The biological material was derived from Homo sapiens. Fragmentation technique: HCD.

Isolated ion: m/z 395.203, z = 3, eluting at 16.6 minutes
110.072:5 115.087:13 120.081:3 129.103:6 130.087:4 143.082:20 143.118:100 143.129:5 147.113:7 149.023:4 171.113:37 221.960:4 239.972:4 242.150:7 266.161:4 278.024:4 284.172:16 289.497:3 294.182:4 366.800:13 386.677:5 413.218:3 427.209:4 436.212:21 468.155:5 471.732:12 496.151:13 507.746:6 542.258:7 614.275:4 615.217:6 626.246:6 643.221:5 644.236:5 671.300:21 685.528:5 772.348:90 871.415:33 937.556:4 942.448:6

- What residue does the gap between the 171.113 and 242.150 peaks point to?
  The gap amounts to 71.037; the matching residue is alanine (A) at residue mass 71.037.

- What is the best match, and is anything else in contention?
  AVAAVTEEEHK
Match confidence: 99%

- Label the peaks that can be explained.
  147.113 y1 | 284.172 y2 | 413.218 y3 | 542.258 y4 | 671.300 y5 | 772.348 y6 | 386.677 y6^2 | 871.415 y7 | 436.212 y7^2 | 942.448 y8 | 471.732 y8^2 | 171.113 b2 | 242.150 b3 | 129.103 y1-18 | 130.087 y1-17 | 266.161 y2-18 | 427.209 y7-18^2 | 143.118 a2 | 115.087 internal-AA-28 | 143.082 internal-AA | 110.072 immonium H

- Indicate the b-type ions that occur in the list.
  b2 and b3.

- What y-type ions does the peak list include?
  y1, y2, y3, y4, y5, y6, y7 and y8.

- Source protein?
  Cytosolic non-specific dipeptidase (CNDP2, Q96KP4), residues 265 to 275.

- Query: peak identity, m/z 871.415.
  Ion y7 is the peak at m/z 871.415: the last 7 residues (VTEEEHK), charge 1+.